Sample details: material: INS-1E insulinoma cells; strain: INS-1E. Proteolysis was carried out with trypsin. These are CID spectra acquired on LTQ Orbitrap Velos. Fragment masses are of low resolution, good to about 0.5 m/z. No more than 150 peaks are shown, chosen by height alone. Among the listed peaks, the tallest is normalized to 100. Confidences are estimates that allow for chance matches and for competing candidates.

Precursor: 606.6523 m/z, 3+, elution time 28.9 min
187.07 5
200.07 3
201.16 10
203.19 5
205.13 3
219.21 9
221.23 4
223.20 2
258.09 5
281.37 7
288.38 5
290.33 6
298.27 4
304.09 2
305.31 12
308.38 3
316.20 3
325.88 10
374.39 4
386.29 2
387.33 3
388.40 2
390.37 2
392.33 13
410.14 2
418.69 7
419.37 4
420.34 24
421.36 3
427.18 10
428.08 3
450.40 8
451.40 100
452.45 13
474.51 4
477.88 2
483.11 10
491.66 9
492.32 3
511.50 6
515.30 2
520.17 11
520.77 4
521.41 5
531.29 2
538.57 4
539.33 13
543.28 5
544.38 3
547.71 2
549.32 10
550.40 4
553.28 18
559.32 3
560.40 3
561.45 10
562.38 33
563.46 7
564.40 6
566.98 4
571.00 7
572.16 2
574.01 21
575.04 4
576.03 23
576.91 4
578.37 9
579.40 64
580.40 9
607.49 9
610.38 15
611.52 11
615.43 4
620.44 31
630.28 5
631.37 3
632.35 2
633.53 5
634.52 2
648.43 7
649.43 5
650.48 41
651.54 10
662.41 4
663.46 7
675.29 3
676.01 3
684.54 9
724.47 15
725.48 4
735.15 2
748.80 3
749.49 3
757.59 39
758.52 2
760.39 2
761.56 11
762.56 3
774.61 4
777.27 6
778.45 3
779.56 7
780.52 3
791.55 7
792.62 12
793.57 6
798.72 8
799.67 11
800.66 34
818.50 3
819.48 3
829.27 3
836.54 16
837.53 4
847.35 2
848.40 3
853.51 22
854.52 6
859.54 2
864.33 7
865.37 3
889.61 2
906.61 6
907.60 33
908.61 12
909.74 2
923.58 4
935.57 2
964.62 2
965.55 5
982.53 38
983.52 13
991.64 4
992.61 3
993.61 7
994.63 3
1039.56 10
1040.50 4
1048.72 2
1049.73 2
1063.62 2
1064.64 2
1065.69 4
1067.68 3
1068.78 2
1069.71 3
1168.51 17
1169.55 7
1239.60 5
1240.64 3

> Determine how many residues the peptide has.
It contains 11 residues.

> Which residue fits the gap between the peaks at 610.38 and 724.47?
Gap of 114.09 observed, consistent with residue mass 114.04 for asparagine (N).

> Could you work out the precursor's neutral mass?
1816.935 Da, the result of (m/z minus 1.00728) times 3.

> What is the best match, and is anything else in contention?
1. (+304.21)-SFANEEGEAQK(+304.21) 99%

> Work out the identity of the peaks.
325.88 y3++, 392.33 b1+, 427.18 b5++, 451.40 y1+, 452.45 y1+ isotope, 491.66 b6++, 520.17 b7++, 539.33 b2+, 561.45 y2-H2O+, 562.38 y2-NH3+, 563.46 y2-NH3+ isotope, 576.03 b8-H2O++, 579.40 y2+, 580.40 y2+ isotope, 610.38 b3+, 620.44 b9++, 650.48 y3+, 651.54 y3+ isotope, 684.54 b10++, 724.47 b4+, 725.48 b4+ isotope, 761.56 y4-H2O+, 779.56 y4+, 780.52 y4+ isotope, 836.54 y5+, 837.53 y5+ isotope, 853.51 b5+, 854.52 b5+ isotope, 982.53 b6+, 983.52 b6+ isotope, 1039.56 b7+, 1040.50 b7+ isotope, 1168.51 b8+, 1169.55 b8+ isotope, 1239.60 b9+, 1240.64 b9+ isotope

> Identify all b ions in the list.
b1, b2, b3, b4, b5, b6, b7, b8, b9 and b10.